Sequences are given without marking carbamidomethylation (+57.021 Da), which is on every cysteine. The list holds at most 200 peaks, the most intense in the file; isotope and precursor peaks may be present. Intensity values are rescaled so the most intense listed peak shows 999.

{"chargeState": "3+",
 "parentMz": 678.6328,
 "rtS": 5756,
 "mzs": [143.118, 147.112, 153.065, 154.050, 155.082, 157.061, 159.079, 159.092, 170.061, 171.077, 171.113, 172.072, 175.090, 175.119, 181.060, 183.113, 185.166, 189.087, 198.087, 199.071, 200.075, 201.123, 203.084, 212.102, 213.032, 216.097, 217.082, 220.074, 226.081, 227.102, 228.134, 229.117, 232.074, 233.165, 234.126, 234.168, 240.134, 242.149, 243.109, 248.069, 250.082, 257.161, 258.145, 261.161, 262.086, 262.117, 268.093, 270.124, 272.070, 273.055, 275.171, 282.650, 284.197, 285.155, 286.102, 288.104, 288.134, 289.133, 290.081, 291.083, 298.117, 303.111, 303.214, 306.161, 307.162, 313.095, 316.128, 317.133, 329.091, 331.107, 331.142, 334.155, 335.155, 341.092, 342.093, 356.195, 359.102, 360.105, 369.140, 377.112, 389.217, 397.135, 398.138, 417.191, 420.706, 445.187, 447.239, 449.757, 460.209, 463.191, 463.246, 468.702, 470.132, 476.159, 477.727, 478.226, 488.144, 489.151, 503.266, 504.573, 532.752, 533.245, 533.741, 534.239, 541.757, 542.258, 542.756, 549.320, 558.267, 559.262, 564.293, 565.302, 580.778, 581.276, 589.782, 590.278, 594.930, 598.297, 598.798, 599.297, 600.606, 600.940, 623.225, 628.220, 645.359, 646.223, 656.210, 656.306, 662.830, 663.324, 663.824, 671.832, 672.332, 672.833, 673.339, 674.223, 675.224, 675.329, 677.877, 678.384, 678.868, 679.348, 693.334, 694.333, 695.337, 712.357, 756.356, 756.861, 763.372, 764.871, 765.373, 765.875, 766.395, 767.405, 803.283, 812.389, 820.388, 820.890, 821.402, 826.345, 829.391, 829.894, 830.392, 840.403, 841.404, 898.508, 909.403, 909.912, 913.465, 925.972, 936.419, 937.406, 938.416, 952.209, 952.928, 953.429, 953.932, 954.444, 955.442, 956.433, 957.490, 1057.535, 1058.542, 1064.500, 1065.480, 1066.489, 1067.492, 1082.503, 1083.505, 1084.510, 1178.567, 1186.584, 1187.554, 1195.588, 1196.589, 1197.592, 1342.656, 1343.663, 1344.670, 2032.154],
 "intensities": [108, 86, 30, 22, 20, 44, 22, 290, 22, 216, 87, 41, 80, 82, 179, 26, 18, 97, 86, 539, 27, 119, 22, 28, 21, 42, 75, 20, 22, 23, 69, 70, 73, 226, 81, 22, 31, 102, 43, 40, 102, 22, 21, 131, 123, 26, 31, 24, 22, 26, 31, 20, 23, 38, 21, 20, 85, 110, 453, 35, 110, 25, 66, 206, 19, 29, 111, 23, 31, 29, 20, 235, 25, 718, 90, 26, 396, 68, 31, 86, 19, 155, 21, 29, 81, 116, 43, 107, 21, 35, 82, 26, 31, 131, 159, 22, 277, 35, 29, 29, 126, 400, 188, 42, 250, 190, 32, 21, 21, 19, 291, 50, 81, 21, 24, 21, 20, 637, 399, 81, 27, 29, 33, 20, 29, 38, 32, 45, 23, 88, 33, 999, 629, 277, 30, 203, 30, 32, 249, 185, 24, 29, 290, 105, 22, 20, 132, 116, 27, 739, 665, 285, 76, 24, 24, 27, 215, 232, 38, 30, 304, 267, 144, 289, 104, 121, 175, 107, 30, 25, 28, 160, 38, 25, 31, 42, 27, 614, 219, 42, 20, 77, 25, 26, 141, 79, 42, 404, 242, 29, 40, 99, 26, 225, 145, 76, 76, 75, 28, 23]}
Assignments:
147.11,y1
303.21,y2
463.25,y3
564.29,y4
282.65,y4 2+
693.33,y5
840.40,y6
420.71,y6 2+
954.44,y7
477.73,y7 2+
1082.50,y8
541.76,y8 2+
1195.59,y9
598.30,y9 2+
1342.66,y10
671.83,y10 2+
764.87,y11 2+
829.39,y12 2+
909.40,y13 2+
952.93,y14 2+
217.08,b2
377.11,b3
675.33,y5-H2O
1064.50,y8-H2O
1065.48,y8-NH3
532.75,y8-H2O 2+
533.25,y8-NH3 2+
1178.57,y9-NH3
589.78,y9-NH3 2+
662.83,y10-H2O 2+
663.32,y10-NH3 2+
756.36,y11-NH3 2+
820.39,y12-H2O 2+
199.07,b2-H2O
359.10,b3-H2O
488.14,b4-H2O
674.22,b5-H2O
189.09,a2
220.07,int(SC-CO)
233.17,int(FL-CO)
242.15,int(LQ)
243.11,int(QN)
248.07,int(SC)
261.16,int(FL)
262.09,int(TC)
262.12,int(NF)
272.07,int(CE-H2O)
288.13,int(EW-CO)
290.08,int(CE)
298.12,int(EW-H2O)
306.16,int(WF-CO)
316.13,int(EW)
334.16,int(WF)
356.20,int(LQN)
389.22,int(FLQ)
447.24,int(WFL)
476.16,int(CEW)
623.23,int(CEWF)
159.09,Imm-W
200.08,b2-H2O isotope
234.17,int(FL-CO) isotope
291.08,int(CE) isotope
307.16,int(WF-CO) isotope
317.13,int(EW) isotope
335.16,int(WF) isotope
360.11,b3-H2O isotope
478.23,y7 2+ isotope
489.15,b4-H2O isotope
533.74,y8-NH3 2+ isotope
534.24,y8-NH3 2+ 2nd isotope
542.26,y8 2+ isotope
542.76,y8 2+ 2nd isotope
565.30,y4 isotope
598.80,y9 2+ isotope
599.30,y9 2+ 2nd isotope
663.82,y10-NH3 2+ isotope
672.33,y10 2+ isotope
672.83,y10 2+ 2nd isotope
673.34,y10 2+ 3rd isotope
675.22,b5-H2O isotope
694.33,y5 isotope
695.34,y5 2nd isotope
756.86,y11-NH3 2+ isotope
765.37,y11 2+ isotope
765.88,y11 2+ 2nd isotope
820.89,y12-H2O 2+ isotope
829.89,y12 2+ isotope
830.39,y12 2+ 2nd isotope
841.40,y6 isotope
909.91,y13 2+ isotope
953.43,y14 2+ isotope
953.93,y14 2+ 2nd isotope
955.44,y7 isotope
1066.49,y8-NH3 isotope
1067.49,y8-NH3 2nd isotope
1083.51,y8 isotope
1084.51,y8 2nd isotope
1196.59,y9 isotope
1197.59,y9 2nd isotope
1343.66,y10 isotope
1344.67,y10 2nd isotope
Likeliest peptide: ESCEWFLQNFETCRK
How sure: 0.99
Not ruled out: none
PTMs: only the fixed ones; Calculated monoisotopic mass: 2032.8771 Da; Measured neutral mass: 2032.877 Da; Stretches of unproven order: none

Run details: Sample from Nematostella vectensis. Eggs dejellied with cysteine; lysis in 8 M urea/ammonium bicarbonate, DTT/iodoacetamide, trypsin digestion, C18 StageTip desalting; nanoUHPLC 180-min gradient on 50 cm PepMap C18, Q Exactive Plus, data-dependent top-15 HCD. Cleavage enzyme: trypsin. Fragmentation | HCD.